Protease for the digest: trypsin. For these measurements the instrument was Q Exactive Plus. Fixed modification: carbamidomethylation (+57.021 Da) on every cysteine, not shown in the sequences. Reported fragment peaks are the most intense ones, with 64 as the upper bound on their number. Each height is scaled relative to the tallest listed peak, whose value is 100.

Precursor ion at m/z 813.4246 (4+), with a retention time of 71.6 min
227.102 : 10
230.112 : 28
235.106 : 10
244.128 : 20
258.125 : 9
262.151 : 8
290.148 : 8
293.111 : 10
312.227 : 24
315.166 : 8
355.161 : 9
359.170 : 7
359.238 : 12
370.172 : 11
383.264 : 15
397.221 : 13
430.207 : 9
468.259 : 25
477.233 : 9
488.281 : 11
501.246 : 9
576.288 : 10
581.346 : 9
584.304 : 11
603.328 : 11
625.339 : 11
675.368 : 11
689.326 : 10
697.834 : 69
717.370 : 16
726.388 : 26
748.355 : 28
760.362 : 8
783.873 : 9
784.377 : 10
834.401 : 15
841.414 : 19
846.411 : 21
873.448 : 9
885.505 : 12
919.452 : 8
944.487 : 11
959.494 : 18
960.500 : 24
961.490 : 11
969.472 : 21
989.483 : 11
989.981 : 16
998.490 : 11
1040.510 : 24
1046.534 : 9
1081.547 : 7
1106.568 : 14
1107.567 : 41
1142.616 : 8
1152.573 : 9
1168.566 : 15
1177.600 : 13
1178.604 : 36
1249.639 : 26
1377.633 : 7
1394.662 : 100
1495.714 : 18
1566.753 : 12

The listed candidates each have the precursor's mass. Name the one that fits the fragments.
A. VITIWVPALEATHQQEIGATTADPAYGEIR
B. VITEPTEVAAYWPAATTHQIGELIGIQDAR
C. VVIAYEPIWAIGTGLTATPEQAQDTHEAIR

The answer is C.

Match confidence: 99%
Peak identities:
  227.10 int(EP)
  235.11 int(AY)
  258.13 int(WA)
  293.11 int(YE)
  312.23 b3
  355.16 int(PEQ)
  359.24 y3
  383.26 b4
  397.22 int(PIW)
  468.26 int(PIWA)
  477.23 int(IAYE)
  488.28 y4
  581.35 int(PIWAI)
  625.34 y5
  675.37 b6
  689.33 y12-NH3^2+
  697.83 y12^2+
  726.39 y6
  748.36 y13^2+
  783.87 y14^2+
  784.38 y14^2+ isotope
  834.40 y15^2+
  841.41 y7
  885.51 b8
  919.45 y17^2+
  969.47 y8
  989.48 y19-H2O^2+
  989.98 y19-NH3^2+
  998.49 y19^2+
  1040.51 y9
  1081.55 y21-H2O^2+
  1142.62 b10
  1168.57 y10
  1377.63 y12-NH3
  1394.66 y12
  1495.71 y13
  1566.75 y14